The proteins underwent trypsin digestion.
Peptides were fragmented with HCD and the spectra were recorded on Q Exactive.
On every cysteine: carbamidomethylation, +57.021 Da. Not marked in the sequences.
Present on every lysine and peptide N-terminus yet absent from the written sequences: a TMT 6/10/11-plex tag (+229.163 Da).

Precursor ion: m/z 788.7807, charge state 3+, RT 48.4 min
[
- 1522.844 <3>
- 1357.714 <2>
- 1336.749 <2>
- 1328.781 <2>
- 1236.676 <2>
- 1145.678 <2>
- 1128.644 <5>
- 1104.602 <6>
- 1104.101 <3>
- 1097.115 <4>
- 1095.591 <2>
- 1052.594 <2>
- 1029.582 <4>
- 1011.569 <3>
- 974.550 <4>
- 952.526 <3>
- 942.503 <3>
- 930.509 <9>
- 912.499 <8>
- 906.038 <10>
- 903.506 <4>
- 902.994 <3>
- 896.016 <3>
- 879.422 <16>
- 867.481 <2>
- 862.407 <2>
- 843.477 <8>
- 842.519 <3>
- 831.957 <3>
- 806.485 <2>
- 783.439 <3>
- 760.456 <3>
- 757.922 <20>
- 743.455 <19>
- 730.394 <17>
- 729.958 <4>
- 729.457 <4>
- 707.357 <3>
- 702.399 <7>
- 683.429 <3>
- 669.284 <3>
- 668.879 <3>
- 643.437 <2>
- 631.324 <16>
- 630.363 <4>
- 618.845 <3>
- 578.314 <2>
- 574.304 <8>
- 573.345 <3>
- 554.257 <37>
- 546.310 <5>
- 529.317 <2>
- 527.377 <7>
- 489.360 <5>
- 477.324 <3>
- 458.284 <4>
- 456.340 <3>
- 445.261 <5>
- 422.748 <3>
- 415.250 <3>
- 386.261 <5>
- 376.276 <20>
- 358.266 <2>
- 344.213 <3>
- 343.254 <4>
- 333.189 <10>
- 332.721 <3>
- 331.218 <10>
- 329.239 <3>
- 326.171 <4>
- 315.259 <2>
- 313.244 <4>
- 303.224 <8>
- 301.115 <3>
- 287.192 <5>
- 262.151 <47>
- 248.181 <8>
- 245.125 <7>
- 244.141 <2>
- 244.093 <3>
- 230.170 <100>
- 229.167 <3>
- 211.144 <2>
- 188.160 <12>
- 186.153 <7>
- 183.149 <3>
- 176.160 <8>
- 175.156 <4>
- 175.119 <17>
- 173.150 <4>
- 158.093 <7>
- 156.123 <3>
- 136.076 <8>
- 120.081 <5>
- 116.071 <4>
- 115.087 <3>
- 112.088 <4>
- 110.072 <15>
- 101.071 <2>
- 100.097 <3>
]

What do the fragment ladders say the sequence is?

Precursor (3+) at m/z 788.7807: neutral mass 2363.320 Da.

Reading from the C-terminal end, the y series starts at water plus a proton (19.018):
y1 175.119: +156.101 = R
y2 262.151: +87.032 = S
y4 554.257: +292.106 = a gap that may be E + Y (this step gives no order)
y5 669.284: +115.027 = D
y7 879.422: +210.138 = a gap that may be L/I + P (this step gives no order)
y8 1236.676: +357.254 = K(+229.16)
Final y -> MH+: 1127.65 = a gap that this step does not resolve

b ladder, starting at 1.007 for a proton, read from the N-terminus:
b1 331.218: +330.211 = T with the terminal +229.16
b2 445.261: +114.043 = N
b3 574.304: +129.043 = E
b4 631.324: +57.020 = G
b5 730.394: +99.070 = V
b6 843.477: +113.083 = L/I
b7 930.509: +87.032 = S
b8 1029.582: +99.073 = V
b9 1128.644: +99.062 = V

The steps fix TNEGVLSVVK(210.138 Da)D(292.106 Da)SR, where a mass stands for residues that they leave open. L = Leu or Ile.

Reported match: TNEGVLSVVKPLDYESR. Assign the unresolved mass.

210.138 = PL (calculated 210.137)
292.106 = YE (calculated 292.106)
Calculated mass 2363.310 Da; observed 2363.320 Da.

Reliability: 99%
Fragment annotation: 175.119 (y1 +R), 262.151 (y2 +S), 554.257 (y4 +YE), 669.284 (y5 +D), 879.422 (y7 +PL), 1236.676 (y8 +K), 618.845 (y8^2), 896.016 (y14^2), 331.218 (b1 +T), 445.261 (b2 +N), 574.304 (b3 +E), 631.324 (b4 +G), 730.394 (b5 +V), 843.477 (b6 +L), 930.509 (b7 +S), 1029.582 (b8 +V), 1128.644 (b9 +V), 743.455 (b10^2 +K), 906.038 (b13^2 +PLD), 158.093 (y1-NH3), 244.141 (y2-H2O), 245.125 (y2-NH3), 912.499 (b7-H2O), 1011.569 (b8-H2O), 303.224 (a1), 546.310 (a3), 702.399 (a5), 183.149 (internal PL-CO), 211.144 (internal PL), 244.093 (internal NE), 301.115 (internal NEG), 326.171 (internal PLD), 643.437 (internal SVVK), 683.429 (internal KPLD), 112.088 (imm R-NH3), 136.076 (imm Y), 230.170 (whole tag)